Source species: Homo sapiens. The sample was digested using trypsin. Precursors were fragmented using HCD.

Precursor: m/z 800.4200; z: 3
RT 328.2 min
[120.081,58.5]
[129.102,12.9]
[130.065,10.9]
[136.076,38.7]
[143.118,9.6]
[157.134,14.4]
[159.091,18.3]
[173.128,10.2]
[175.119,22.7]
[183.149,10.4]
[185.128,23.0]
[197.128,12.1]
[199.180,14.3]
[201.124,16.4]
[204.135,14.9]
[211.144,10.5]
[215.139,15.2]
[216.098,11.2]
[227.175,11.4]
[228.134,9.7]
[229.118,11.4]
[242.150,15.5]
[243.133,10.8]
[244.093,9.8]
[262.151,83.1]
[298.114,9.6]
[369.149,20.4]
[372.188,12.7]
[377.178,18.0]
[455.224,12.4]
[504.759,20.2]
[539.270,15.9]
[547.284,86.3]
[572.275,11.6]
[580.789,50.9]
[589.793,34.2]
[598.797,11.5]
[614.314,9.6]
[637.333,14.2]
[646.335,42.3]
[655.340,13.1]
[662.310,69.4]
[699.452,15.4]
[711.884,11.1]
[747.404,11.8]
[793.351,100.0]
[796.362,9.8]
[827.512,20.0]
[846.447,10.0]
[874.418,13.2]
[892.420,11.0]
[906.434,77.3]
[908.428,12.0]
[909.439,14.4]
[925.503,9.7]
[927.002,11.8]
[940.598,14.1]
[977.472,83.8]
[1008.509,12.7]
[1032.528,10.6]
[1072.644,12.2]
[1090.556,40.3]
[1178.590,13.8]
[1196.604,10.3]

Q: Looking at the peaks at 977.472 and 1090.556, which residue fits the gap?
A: Gap of 113.084 observed, consistent with residue mass 113.084 for leucine or isoleucine (L/I).

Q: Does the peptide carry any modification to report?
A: Modifications to report: none.

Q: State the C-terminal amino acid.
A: R = arginine.

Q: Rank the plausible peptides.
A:
1. QDQIHSSIVSTLLALMDGLDSR | 0.99

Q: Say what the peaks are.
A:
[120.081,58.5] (unassigned)
[129.102,12.9] (unassigned)
[130.065,10.9] (unassigned)
[136.076,38.7] (unassigned)
[143.118,9.6] (unassigned)
[157.134,14.4] (LA-CO internal)
[159.091,18.3] (unassigned)
[173.128,10.2] (SI-CO internal)
[175.119,22.7] (y1)
[183.149,10.4] (unassigned)
[185.128,23.0] (LA internal)
[197.128,12.1] (TL-H2O internal)
[199.180,14.3] (LL-CO internal)
[201.124,16.4] (SI internal)
[204.135,14.9] (unassigned)
[211.144,10.5] (unassigned)
[215.139,15.2] (TL internal)
[216.098,11.2] (a2)
[227.175,11.4] (LL internal)
[228.134,9.7] (unassigned)
[229.118,11.4] (LD internal)
[242.150,15.5] (QI internal)
[243.133,10.8] (unassigned)
[244.093,9.8] (b2)
[262.151,83.1] (y2)
[298.114,9.6] (unassigned)
[369.149,20.4] (unassigned)
[372.188,12.7] (unassigned)
[377.178,18.0] (y3)
[455.224,12.4] (b8²⁺)
[504.759,20.2] (b9²⁺)
[539.270,15.9] (b10-H2O²⁺)
[547.284,86.3] (y5)
[572.275,11.6] (unassigned)
[580.789,50.9] (unassigned)
[589.793,34.2] (b11-H2O²⁺)
[598.797,11.5] (b11²⁺)
[614.314,9.6] (unassigned)
[637.333,14.2] (unassigned)
[646.335,42.3] (b12-H2O²⁺)
[655.340,13.1] (b12²⁺)
[662.310,69.4] (y6)
[699.452,15.4] (unassigned)
[711.884,11.1] (b13²⁺)
[747.404,11.8] (b14²⁺)
[793.351,100.0] (y7)
[796.362,9.8] (b7)
[827.512,20.0] (unassigned)
[846.447,10.0] (unassigned)
[874.418,13.2] (unassigned)
[892.420,11.0] (b8-NH3)
[906.434,77.3] (y8)
[908.428,12.0] (unassigned)
[909.439,14.4] (b8)
[925.503,9.7] (unassigned)
[927.002,11.8] (unassigned)
[940.598,14.1] (unassigned)
[977.472,83.8] (y9)
[1008.509,12.7] (b9)
[1032.528,10.6] (unassigned)
[1072.644,12.2] (unassigned)
[1090.556,40.3] (y10)
[1178.590,13.8] (b11-H2O)
[1196.604,10.3] (unassigned)